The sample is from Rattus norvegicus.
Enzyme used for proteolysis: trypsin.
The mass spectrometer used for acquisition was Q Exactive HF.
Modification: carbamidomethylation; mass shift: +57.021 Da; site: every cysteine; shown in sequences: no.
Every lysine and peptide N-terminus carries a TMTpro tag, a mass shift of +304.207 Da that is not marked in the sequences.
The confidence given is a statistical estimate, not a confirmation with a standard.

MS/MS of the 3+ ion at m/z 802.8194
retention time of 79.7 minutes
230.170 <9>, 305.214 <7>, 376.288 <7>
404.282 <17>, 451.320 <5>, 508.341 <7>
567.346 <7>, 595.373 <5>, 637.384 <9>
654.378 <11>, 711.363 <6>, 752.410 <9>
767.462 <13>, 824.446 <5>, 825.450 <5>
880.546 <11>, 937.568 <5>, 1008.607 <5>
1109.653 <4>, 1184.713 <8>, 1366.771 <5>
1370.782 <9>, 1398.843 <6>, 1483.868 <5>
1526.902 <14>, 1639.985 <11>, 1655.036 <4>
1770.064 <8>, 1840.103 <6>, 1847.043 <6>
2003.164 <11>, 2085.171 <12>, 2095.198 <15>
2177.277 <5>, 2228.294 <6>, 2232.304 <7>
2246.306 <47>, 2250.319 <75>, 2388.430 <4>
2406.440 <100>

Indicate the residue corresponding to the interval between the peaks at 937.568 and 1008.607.
That is a gap of 71.039, so it matches alanine (A) (residue mass 71.037).

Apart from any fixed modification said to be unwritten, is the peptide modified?
None.

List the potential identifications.
1. VYSILGATLKDEGK (firm)

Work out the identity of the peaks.
305.214: cleaved tag | 376.288: a1 | 404.282: b1 | 451.320: y1 | 508.341: y2 | 567.346: b2 | 637.384: y3 | 654.378: b3 | 752.410: y4 | 767.462: b4 | 880.546: b5 | 937.568: b6 | 1008.607: b7 | 1109.653: b8 | 1184.713: y5 | 1398.843: y7 | 1526.902: y9 | 1639.985: y10 | 1655.036: b10 | 1770.064: b11 | 1840.103: y12 | 2003.164: y13 | 2406.440: prec

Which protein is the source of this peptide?
WD repeat-containing protein 1 (Wdr1, Q5RKI0), residues 471 to 484.

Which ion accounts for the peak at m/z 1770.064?
Assignment for m/z 1770.064: b11, i.e. the first 11 residues (VYSILGATLKD), charge 1+.